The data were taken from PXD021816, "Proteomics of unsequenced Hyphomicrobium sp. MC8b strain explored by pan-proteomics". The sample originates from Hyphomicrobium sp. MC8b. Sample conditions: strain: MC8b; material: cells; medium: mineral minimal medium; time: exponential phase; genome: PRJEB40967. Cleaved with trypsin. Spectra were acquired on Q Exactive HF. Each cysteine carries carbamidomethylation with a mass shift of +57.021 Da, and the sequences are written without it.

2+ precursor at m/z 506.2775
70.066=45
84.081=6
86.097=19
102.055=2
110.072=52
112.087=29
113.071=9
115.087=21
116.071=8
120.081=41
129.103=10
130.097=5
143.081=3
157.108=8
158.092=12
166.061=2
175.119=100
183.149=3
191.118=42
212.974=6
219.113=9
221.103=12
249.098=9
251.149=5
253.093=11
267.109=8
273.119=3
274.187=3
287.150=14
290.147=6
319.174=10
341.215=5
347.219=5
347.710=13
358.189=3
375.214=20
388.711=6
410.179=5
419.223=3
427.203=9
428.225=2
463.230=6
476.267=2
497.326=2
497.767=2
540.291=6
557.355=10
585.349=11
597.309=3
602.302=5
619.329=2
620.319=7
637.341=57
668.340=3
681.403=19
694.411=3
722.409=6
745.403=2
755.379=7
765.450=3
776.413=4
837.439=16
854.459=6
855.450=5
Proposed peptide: AFRPLHDR (confident, 99%)
Mods: none; Molecular formula: C45H70N16O11; Mass error: -0.5 ppm; Explained intensity: 74%; Cleavages seen: 6 of 7; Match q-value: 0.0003; Protein match: Co-chaperonin GroES (groES, N0BFQ5); Observed mass: 1010.540 Da
Fragment assignments: 70.07: P immonium; 86.10: L/I immonium; 110.07: H immonium; 112.09: R-NH3 immonium; 120.08: F immonium; 157.11: y1-H2O; 158.09: y1-NH3; 175.12: y1; 191.12: a2; 219.11: b2; 251.15: int. LH; 253.09: int. HD; 273.12: y2-NH3; 290.15: y2; 319.17: y5++; 347.22: a3; 358.19: b3-NH3; 375.21: b3; 388.71: y6-NH3++; 410.18: y3-NH3; 419.22: b7++; 427.20: y3; 463.23: int. PLHD; 497.77: p-NH3++; 540.29: y4; 557.36: a5; 585.35: b5; 619.33: y5-H2O; 620.32: y5-NH3; 637.34: y5; 694.41: a6; 722.41: b6; 776.41: y6-NH3; 837.44: b7